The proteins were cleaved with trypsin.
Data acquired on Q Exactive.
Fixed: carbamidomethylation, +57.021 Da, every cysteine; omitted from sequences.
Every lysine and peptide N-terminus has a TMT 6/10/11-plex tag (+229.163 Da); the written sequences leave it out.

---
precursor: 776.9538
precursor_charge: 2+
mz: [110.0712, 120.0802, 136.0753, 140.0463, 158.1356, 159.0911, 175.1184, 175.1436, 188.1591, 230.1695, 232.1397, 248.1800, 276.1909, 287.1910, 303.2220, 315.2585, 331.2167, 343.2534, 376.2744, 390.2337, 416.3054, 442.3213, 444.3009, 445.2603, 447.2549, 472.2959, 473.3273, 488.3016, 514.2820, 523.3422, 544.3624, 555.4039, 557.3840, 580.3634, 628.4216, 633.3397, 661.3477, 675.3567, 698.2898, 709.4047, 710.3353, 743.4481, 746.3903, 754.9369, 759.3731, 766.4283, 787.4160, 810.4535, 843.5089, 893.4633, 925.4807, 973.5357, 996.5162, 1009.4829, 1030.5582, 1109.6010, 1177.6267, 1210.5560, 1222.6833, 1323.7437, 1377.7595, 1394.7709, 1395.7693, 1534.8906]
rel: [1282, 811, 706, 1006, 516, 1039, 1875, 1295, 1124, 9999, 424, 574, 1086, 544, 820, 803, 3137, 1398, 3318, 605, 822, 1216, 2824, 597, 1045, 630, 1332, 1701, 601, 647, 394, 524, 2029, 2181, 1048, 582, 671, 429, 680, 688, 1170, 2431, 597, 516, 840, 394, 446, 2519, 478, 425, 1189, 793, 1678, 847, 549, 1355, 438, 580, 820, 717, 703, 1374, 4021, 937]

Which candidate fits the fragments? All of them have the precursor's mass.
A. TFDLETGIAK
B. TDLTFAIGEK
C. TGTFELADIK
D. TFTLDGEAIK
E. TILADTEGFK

Answer: E (TILADTEGFK). Counting the matched b and y ions gives 4 for A, 4 for B, 4 for C, 4 for D and 17 for E.

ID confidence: very high
Peak annotations: 120.0802 Imm-F, 230.1695 cleaved tag, 303.2220 a(1), 331.2167 b(1), 376.2744 y(1), 416.3054 a(2), 444.3009 b(2), 523.3422 y(2), 557.3840 b(3), 580.3634 y(3), 628.4216 b(4), 709.4047 y(4), 743.4481 b(5), 810.4535 y(5), 925.4807 y(6), 973.5357 b(7), 996.5162 y(7), 1030.5582 b(8), 1109.6010 y(8), 1177.6267 b(9), 1222.6833 y(9)